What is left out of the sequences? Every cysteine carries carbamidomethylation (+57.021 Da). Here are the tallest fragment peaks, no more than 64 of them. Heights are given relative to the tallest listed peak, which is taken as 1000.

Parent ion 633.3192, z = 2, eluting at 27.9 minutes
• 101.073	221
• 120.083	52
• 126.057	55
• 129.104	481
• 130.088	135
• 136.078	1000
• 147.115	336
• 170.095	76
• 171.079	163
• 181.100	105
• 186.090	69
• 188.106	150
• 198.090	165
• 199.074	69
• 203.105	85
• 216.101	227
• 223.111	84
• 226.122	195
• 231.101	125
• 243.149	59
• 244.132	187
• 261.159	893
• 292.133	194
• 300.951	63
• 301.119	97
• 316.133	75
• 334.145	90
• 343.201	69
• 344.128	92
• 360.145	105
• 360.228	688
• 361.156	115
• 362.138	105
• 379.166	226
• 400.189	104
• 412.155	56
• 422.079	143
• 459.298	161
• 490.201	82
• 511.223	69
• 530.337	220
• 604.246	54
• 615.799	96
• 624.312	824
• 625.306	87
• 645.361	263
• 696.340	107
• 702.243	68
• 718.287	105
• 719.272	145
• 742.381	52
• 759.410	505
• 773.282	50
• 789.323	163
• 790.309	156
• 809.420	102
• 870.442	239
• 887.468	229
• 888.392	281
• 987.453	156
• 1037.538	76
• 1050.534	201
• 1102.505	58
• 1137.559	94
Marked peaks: y(1) +K = 147.115, y(2) +N = 261.159, y(3) +V = 360.228, y(4) +V = 459.298, y(5) +A = 530.337, y(6) +D = 645.361, y(7) +N = 759.410, y(8) +Q = 887.468, y(9) +Y = 1050.534, y(10) +S = 1137.559, b(2) +QS = 216.101, b(3) +Y = 379.166, y(1)-18 = 129.104, y(1)-17 = 130.088, y(2)-18 = 243.149, y(2)-17 = 244.132, y(3)-17 = 343.201, y(7)-17 = 742.381, y(8)-17 = 870.442, b(2)-18 = 198.090, b(2)-17 = 199.074, b(3)-18 = 361.156, b(3)-17 = 362.138, b(4)-17 = 490.201, b(5)-17 = 604.246, b(6)-18 = 718.287, b(6)-17 = 719.272, b(7)-18 = 789.323, b(7)-17 = 790.309, b(8)-18 = 888.392, a(1) = 101.073, a(2) = 188.106, prec-18^2+ = 624.312, internal YQ = 292.133, internal NDA = 301.119, internal NDAV = 400.189, Y immonium = 136.078
Top hit: QSYQNDAVVNK - very high
Elemental formula: C53H84N16O20; Calculated monoisotopic mass: 1264.6048 Da; Backbone bonds with an ion: 10 of 10; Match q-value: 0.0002; Protein: Methyltransferase domain-containing protein (RAK27_15500, A0AAW9JT87); Neutral mass: 1264.624 Da

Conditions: Conditions of this sample: material: bacterial cells; medium: meat simulation medium; time: exponential growth phase. The peptides come from proteins digested with trypsin. Mass spectrometer Q Exactive HF-X, fragmentation HCD.